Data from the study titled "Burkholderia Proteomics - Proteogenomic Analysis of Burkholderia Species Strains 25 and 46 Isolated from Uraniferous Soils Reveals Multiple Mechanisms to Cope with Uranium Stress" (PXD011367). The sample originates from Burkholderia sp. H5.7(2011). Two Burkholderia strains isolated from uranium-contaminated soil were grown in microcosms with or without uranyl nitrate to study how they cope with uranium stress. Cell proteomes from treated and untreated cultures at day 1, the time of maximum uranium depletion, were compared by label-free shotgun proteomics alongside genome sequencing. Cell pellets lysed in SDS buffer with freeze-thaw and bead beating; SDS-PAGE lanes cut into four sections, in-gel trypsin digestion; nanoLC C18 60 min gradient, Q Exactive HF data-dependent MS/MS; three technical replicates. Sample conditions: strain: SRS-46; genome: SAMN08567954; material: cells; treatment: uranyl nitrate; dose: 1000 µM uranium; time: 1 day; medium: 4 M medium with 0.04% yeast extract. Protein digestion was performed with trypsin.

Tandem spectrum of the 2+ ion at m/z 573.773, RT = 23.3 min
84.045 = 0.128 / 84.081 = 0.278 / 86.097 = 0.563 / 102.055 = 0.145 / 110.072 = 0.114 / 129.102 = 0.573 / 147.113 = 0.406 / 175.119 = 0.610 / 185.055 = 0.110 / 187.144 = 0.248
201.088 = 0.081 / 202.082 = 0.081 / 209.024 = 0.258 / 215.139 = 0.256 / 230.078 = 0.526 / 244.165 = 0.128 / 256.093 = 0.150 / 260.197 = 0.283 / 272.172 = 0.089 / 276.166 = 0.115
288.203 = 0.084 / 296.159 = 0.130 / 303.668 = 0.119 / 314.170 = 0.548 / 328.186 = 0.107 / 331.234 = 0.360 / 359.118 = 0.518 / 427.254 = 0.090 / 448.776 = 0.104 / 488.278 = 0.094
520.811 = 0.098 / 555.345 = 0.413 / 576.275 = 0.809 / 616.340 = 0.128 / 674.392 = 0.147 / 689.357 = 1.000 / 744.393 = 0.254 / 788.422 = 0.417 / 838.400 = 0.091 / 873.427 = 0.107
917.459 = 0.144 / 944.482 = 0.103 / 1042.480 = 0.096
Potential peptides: {"NDEVIGNETR": 0.99}
Modifications: none
Elemental formula: C45H75N15O20
Theoretical neutral mass: 1145.5313 Da
Intensity explained: 46%
Bond coverage: 6 of 9
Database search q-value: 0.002
Order taken from the database: N1-D2, G6-E8
Peak identities:
ion	m/z
immonium E-18	84.05
immonium L/I	86.10
immonium E	102.06
y1	175.12
a2	202.08
b2	230.08
y2	276.17
b3	359.12
y5	576.28
y6	689.36
y7	788.42
y8	917.46